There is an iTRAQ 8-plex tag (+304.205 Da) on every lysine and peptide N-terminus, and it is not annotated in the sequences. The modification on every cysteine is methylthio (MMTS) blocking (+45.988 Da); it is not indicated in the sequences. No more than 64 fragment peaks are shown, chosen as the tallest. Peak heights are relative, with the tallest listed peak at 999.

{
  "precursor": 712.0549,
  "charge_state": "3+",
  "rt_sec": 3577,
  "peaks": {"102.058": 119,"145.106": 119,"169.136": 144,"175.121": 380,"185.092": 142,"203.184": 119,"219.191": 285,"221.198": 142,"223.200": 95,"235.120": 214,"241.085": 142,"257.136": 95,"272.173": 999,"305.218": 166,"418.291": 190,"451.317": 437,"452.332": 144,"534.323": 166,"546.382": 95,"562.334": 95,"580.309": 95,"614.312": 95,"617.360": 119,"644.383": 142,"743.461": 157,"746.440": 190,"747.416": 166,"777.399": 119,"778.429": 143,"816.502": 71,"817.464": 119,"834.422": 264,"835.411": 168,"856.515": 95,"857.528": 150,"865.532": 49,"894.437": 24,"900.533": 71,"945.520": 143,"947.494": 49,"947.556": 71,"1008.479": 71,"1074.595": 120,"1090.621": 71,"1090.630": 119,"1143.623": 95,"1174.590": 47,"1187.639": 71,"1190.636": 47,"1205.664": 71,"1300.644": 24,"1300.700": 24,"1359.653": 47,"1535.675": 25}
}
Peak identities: y1 at 175.121, y4-17^2 at 235.120, y2 at 272.173, b1 at 418.291, b4 at 746.440, y6 at 777.399, b5 at 817.464, y7 at 834.422, b6 at 945.520, y8 at 947.494, b7 at 1074.595, b8 at 1187.639, y11-17 at 1300.644
Call: LQAEAQELLGYQVDPR, 0.99
Molecular formula: C87[13C]7H152N25[15N]O30
Monoisotopic mass: 2133.1373 Da
Precursor error: +2.6 ppm
Order not shown by the fragments: Q2-E4, Y11-D14

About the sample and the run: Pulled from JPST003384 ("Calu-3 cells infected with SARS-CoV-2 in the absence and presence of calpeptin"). Sample source (organism): Homo sapiens. Sample details: strain: Calu-3; material: cells. The protein sample was treated with trypsin for digestion. The instrument in this experiment was TripleTOF 5600.